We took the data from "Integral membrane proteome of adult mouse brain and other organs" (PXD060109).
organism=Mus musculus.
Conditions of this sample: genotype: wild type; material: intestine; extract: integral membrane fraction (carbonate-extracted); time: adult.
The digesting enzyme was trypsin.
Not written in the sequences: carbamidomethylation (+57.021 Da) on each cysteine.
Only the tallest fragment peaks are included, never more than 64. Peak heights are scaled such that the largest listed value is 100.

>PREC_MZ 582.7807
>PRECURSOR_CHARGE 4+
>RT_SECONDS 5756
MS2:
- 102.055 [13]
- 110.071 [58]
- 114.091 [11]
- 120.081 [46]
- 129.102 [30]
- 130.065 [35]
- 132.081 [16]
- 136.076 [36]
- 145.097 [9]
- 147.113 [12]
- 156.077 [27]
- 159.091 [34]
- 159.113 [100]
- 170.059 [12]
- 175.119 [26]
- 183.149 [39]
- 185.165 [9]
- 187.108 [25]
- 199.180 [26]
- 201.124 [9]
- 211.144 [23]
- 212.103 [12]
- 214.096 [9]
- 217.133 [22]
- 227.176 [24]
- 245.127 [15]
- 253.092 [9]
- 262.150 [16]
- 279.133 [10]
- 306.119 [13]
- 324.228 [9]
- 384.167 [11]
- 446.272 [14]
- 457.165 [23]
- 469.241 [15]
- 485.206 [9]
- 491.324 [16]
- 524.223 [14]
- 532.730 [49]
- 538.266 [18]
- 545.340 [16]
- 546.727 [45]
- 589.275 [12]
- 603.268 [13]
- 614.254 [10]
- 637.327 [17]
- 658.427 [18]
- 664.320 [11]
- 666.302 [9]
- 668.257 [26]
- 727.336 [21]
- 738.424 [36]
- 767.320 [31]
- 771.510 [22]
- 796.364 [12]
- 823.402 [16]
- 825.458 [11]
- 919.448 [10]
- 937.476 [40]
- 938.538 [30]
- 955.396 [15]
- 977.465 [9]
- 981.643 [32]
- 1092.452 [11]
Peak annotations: 159.113 (a2+); 110.071 (imm(H)); 120.081 (imm(F)); 937.476 (y8+); 156.077 (y1+); 187.108 (b2+); 727.336 (y6+); 823.402 (y7-NH3+); 469.241 (y8++); 102.055 (imm(E)); 614.254 (y5+); 485.206 (y4+); 324.228 (internal-LPL)
Proposed peptide: SVPFADGHTDNHLPLLENNTH, 0.90
PTMs: none
Elemental formula: C101H150N30O34
Calculated mass: 2327.0931 Da
Error: +0.3 ppm
Share of listed intensity explained: 28%
Bond coverage: 6 of 20
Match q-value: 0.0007
From protein: Endoplasmic reticulum-Golgi intermediate compartment protein 2 (Ergic2, Q9CR89)
Species: Mus musculus
Order not shown by the fragments: S1-V2, P3-L13, P14-L15, N18-T20